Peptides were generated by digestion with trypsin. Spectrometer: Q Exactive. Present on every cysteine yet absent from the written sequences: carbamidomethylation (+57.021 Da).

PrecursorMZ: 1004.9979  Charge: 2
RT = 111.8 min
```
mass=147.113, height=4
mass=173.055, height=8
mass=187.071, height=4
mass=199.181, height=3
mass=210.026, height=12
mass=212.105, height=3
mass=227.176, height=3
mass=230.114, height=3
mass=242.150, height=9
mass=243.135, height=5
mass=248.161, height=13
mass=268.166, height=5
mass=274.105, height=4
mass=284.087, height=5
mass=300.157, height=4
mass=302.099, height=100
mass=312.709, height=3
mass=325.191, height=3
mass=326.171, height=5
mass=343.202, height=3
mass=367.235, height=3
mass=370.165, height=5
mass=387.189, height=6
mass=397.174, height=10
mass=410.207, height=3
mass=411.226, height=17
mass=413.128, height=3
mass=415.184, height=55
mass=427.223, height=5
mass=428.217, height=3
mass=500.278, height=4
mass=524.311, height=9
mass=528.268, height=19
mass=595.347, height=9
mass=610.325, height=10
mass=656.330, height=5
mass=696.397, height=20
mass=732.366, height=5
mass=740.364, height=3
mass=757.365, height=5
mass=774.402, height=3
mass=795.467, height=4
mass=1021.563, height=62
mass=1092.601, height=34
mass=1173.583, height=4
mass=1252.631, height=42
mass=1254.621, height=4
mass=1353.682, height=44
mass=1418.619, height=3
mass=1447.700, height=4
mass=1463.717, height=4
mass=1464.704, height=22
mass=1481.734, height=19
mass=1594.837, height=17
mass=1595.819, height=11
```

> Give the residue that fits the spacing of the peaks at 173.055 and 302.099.
The gap equals 129.044 and corresponds to glutamate (E), which has a residue mass of 129.043.

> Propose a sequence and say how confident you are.
N[Deamidated]GEILQTCAPEVTALYTK
Match probability: 0.98

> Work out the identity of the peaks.
147.113 y1; 248.161 y2; 411.226 y3; 524.311 y4; 595.347 y5; 696.397 y6; 795.467 y7; 1021.563 y9; 1092.601 y10; 1252.631 y11; 1353.682 y12; 1481.734 y13; 1594.837 y14; 173.055 b2; 302.099 b3; 415.184 b4; 528.268 b5; 656.330 b6; 1463.717 y13-H2O; 1464.704 y13-NH3; 732.366 y13-H2O^2+; 284.087 b3-H2O; 397.174 b4-H2O; 274.105 a3; 387.189 a4; 500.278 a5; 187.071 internal GE; 199.181 internal IL-CO; 212.105 internal QT-H2O; 227.176 internal IL; 230.114 internal QT; 242.150 internal LQ; 243.135 internal EI; 300.157 internal GEI; 325.191 internal LQT-H2O; 326.171 internal PEV; 343.202 internal LQT; 427.223 internal PEVT